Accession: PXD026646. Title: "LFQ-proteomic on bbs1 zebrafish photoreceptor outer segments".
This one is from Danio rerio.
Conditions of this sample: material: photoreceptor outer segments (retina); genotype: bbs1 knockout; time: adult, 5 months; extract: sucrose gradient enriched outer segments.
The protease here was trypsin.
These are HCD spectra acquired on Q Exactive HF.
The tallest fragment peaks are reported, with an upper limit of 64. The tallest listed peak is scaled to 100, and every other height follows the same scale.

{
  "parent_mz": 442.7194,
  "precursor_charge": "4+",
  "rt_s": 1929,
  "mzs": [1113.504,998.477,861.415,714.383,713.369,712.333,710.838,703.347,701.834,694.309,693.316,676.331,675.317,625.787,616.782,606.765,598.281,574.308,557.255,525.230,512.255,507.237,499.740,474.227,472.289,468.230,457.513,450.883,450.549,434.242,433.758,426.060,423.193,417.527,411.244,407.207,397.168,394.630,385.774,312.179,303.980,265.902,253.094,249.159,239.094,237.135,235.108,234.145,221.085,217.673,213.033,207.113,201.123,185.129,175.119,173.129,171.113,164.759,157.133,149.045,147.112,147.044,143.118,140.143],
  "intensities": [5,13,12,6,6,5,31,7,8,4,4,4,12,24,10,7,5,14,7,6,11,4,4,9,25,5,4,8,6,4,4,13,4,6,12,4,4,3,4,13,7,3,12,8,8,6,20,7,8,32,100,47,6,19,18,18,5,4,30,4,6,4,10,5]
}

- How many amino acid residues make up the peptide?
  Peptide length = 15 residues.

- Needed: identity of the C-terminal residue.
  R (arginine).

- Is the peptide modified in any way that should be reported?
  No modification to report.

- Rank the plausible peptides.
  YAIAVHDHGTEYVHR
Reliability: 99%
Alternative assignments: n/a

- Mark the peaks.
  175.12,y1
207.11,a2
235.11,b2
312.18,y2
411.24,y3
417.53,y10+++
450.55,y11+++
450.88,y11+++ isotope
474.23,y12+++
499.74,y8++
557.26,y9++
574.31,y4
616.78,y10-H2O++
625.79,y10++
675.32,y11++
701.83,y12-H2O++
703.35,y5
710.84,y12++
861.42,y7
998.48,y8
1113.50,y9

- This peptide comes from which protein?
  glutaminase (glsa, Q1LWI2), residues 216 to 230.

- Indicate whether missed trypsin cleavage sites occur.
  It has none.